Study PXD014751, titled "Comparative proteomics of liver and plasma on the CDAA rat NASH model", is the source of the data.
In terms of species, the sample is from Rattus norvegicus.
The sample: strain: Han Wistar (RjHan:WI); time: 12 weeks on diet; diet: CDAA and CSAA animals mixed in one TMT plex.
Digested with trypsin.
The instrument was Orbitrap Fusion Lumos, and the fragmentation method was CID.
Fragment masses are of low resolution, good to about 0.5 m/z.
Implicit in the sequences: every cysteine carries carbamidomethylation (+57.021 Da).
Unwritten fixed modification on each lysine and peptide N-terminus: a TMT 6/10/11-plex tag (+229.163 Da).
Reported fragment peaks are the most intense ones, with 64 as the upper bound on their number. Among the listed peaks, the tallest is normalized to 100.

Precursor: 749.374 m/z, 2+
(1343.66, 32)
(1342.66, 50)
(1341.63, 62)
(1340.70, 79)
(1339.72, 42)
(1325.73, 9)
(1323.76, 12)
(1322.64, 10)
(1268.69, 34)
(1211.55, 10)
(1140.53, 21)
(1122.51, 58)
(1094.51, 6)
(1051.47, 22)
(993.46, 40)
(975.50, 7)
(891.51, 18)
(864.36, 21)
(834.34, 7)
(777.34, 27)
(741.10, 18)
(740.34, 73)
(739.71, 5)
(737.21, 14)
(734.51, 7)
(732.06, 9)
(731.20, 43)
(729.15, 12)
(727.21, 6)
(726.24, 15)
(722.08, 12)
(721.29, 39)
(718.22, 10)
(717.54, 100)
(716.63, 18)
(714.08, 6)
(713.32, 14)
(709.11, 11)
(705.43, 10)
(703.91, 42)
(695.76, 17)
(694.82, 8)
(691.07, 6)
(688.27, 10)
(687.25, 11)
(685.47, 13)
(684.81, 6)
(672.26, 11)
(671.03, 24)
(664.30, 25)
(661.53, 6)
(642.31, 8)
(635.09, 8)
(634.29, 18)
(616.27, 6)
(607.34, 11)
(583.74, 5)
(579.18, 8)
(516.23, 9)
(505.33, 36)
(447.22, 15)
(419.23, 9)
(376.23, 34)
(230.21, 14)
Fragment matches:
y1 +K: 376.23
y2 +E: 505.33
y3 +E: 634.29
y4 +S: 721.29
y5 +L: 834.34
y6 +G: 891.51
y7 +C: 1051.47
y8 +C: 1211.55
b2 +GC: 447.22
b3 +C: 607.34
b4 +G: 664.30
b5 +L: 777.34
b6 +S: 864.36
b7 +E: 993.46
b8 +E: 1122.51
y3-H2O: 616.27
b7-H2O: 975.50
a2: 419.23
a3: 579.18
a8: 1094.51
p-H2O 2+: 740.34
Sequence: GCCGLSEEK
P(correct): 99%
Alternatives: nothing close
Theoretical neutral mass: 1496.7369 Da
Explained intensity: 36%
Termini: one end was not made by the enzyme
Order not fixed by the main ion series: none